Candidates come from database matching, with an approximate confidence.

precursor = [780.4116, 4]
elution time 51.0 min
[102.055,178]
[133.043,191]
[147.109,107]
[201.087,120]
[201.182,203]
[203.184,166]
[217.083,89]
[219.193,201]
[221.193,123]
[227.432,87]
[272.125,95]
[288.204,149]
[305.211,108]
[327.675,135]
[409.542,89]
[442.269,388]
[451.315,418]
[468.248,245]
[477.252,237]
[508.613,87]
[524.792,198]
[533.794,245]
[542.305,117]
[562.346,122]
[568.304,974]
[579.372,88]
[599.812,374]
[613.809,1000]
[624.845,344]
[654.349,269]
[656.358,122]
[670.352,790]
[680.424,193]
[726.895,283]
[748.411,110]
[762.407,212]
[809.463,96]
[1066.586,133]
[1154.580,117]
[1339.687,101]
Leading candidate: [iTRAQ8plex]-HPDPTTLC[Carbamidomethyl]LIAAEAGLSEEETQK[iTRAQ8plex], 99%
Molecular formula: C120[13C]14H220N34[15N]2O46S | Precursor mass error: +1.9 ppm | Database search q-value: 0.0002 | Protein's organism: Capra hircus | Precursor neutral mass: 3117.617 Da | Residues the ladder does not order: P2-D3, P4-T6, A12-L16, S17-E19
Assignments:
[102.055,178] [imm. E]
[133.043,191] [imm. C(cam)]
[147.109,107] [unknown]
[201.087,120] [int(AE)]
[201.182,203] [unknown]
[203.184,166] [unknown]
[217.083,89] [int(SE)]
[219.193,201] [unknown]
[221.193,123] [unknown]
[227.432,87] [unknown]
[272.125,95] [int(AAE)]
[288.204,149] [unknown]
[305.211,108] [tag ion]
[327.675,135] [b3++]
[409.542,89] [unknown]
[442.269,388] [b1]
[451.315,418] [y1]
[468.248,245] [b6-H2O++]
[477.252,237] [b6++]
[508.613,87] [unknown]
[524.792,198] [b7-H2O++]
[533.794,245] [b7++]
[542.305,117] [unknown]
[562.346,122] [y2-NH3]
[568.304,974] [unknown]
[579.372,88] [y2]
[599.812,374] [unknown]
[613.809,1000] [b8++]
[624.845,344] [unknown]
[654.349,269] [b3]
[656.358,122] [unknown]
[670.352,790] [b9++]
[680.424,193] [y3]
[726.895,283] [b10++]
[748.411,110] [unknown]
[762.407,212] [b11++]
[809.463,96] [y4]
[1066.586,133] [b7]
[1154.580,117] [y7]
[1339.687,101] [b9]

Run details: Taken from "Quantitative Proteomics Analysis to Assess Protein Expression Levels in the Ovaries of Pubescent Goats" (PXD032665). The sample under study is from Capra hircus. Sample details: strain: Anhui white goat; material: ovary; itraq mix: prepubertal and pubertal ovaries. The digesting enzyme was trypsin. Source instrument: Q Exactive HF.